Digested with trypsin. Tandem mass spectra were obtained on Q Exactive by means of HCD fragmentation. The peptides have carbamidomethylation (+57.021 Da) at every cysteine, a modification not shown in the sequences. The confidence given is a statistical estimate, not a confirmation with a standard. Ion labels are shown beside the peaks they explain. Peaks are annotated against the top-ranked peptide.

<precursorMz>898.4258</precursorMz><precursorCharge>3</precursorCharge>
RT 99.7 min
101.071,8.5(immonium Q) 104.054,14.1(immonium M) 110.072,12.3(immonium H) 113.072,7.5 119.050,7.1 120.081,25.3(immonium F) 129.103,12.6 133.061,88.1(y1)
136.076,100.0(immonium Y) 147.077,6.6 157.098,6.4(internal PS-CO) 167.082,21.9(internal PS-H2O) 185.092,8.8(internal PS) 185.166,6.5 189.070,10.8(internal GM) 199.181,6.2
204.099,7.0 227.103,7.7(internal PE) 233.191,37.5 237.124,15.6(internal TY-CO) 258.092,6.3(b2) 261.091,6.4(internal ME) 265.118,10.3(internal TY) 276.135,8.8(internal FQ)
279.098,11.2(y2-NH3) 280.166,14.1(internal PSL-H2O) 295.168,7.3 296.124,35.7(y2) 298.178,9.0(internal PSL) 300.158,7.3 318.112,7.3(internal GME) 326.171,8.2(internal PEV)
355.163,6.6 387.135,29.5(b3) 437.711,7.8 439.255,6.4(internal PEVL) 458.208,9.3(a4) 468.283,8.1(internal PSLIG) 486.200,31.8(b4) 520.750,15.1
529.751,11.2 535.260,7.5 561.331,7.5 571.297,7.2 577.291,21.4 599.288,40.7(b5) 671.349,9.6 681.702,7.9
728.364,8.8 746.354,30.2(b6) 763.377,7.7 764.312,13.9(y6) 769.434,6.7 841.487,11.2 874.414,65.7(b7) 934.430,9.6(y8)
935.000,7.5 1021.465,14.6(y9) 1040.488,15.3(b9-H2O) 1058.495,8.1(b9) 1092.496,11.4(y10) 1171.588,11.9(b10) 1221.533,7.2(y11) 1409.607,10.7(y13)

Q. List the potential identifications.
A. CPEVLFQPSLIGMEASGIHETTYN, 99%

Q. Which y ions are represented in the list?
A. y1, y2, y6, y8, y9, y10, y11 and y13.

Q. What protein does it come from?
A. Actin (AXG93_763s1220, A0A176WPP5), residues 337 to 360; it is shared, with other genes numbering 2.

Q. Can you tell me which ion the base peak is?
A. You are looking at immonium Y at m/z 136.076, which corresponds to the immonium ion of tyrosine.